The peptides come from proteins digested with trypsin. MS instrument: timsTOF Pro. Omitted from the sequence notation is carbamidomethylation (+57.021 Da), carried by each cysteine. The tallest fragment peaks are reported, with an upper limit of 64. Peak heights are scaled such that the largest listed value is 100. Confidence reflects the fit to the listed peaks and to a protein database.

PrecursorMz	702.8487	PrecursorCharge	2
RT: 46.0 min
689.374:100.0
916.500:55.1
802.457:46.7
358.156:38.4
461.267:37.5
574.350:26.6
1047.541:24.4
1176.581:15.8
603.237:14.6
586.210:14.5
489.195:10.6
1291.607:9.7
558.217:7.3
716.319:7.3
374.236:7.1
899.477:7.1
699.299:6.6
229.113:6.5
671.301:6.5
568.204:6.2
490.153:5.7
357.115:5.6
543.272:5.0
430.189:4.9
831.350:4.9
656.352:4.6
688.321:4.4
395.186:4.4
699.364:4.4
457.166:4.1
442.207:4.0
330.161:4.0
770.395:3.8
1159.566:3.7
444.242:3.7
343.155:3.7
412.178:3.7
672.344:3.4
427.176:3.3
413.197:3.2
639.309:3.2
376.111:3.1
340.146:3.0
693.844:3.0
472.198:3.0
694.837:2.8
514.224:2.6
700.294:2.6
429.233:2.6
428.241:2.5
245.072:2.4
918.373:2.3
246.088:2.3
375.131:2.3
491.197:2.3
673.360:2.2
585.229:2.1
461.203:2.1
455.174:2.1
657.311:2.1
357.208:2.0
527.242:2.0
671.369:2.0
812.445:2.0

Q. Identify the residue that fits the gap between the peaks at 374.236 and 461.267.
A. Measured gap 87.031 versus residue mass 87.032: a match to serine (S).

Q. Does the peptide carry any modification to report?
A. No, none.

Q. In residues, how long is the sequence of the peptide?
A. The peptide has 12 residues.

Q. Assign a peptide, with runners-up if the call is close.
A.
1. LDEMNIDISNIK | 99%

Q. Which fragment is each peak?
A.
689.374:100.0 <y6>
916.500:55.1 <y8>
802.457:46.7 <y7>
358.156:38.4 <b3>
461.267:37.5 <y4>
574.350:26.6 <y5>
1047.541:24.4 <y9>
1176.581:15.8 <y10>
603.237:14.6 <b5>
586.210:14.5 <b5-NH3>
489.195:10.6 <b4>
1291.607:9.7 <y11>
558.217:7.3 <?>
716.319:7.3 <b6>
374.236:7.1 <y3>
899.477:7.1 <y8-NH3>
699.299:6.6 <b6-NH3>
229.113:6.5 <b2>
671.301:6.5 <?>
568.204:6.2 <?>
490.153:5.7 <internal DEMN>
357.115:5.6 <?>
543.272:5.0 <?>
430.189:4.9 <internal DISN>
831.350:4.9 <b7>
656.352:4.6 <?>
688.321:4.4 <a6>
395.186:4.4 <?>
699.364:4.4 <?>
457.166:4.1 <?>
442.207:4.0 <?>
330.161:4.0 <a3>
770.395:3.8 <?>
1159.566:3.7 <?>
444.242:3.7 <y4-NH3>
343.155:3.7 <internal NID>
412.178:3.7 <?>
672.344:3.4 <y6-NH3>
427.176:3.3 <?>
413.197:3.2 <?>
639.309:3.2 <?>
376.111:3.1 <internal DEM>
340.146:3.0 <b3-H2O>
693.844:3.0 <parent-H2O^2>
472.198:3.0 <?>
694.837:2.8 <?>
514.224:2.6 <?>
700.294:2.6 <?>
429.233:2.6 <internal IDIS>
428.241:2.5 <?>
245.072:2.4 <?>
918.373:2.3 <?>
246.088:2.3 <internal MN>
375.131:2.3 <internal EMN>
491.197:2.3 <?>
673.360:2.2 <?>
585.229:2.1 <b5-H2O>
461.203:2.1 <a4>
455.174:2.1 <?>
657.311:2.1 <?>
357.208:2.0 <y3-NH3>
527.242:2.0 <?>
671.369:2.0 <y6-H2O>
812.445:2.0 <?>

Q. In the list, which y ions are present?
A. y3, y4, y5, y6, y7, y8, y9, y10 and y11.

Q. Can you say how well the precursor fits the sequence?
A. Calculated m/z: 702.8556; error: -9.8 ppm.

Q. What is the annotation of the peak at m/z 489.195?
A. At m/z 489.195: b4, corresponding to the first 4 residues (LDEM), charge 1+.

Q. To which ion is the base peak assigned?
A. The peak at m/z 689.374 belongs to y6, i.e. the last 6 residues (DISNIK), charge 1+.